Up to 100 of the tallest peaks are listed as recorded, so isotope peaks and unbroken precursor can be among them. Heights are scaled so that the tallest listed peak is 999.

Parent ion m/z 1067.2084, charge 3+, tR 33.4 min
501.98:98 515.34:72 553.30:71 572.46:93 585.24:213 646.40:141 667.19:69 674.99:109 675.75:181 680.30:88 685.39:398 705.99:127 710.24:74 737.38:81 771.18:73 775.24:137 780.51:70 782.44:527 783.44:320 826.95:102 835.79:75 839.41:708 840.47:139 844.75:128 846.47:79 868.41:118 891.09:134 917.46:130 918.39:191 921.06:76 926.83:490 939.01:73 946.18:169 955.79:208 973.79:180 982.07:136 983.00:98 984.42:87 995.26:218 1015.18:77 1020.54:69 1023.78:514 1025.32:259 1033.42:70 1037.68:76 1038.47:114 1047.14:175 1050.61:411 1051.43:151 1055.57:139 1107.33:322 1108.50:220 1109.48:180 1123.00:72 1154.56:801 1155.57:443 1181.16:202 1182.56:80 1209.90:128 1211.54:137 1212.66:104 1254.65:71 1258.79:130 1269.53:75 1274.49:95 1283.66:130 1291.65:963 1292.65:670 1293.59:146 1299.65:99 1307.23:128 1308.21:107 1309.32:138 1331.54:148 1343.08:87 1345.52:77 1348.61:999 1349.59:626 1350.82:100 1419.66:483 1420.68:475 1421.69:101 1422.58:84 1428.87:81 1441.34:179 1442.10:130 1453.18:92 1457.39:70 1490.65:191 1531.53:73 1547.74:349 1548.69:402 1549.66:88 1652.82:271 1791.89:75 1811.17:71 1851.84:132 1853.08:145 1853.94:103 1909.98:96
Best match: unassigned
Neutral mass: 3198.603 Da

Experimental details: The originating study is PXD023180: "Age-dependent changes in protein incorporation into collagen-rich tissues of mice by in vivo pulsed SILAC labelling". The sample originates from Mus musculus. Experimental condition: treatment: pulsed SILAC heavy lysine diet. The protease here was trypsin. Fragmentation type: CID. Fragments were measured at unit resolution, so match them within 0.5 m/z.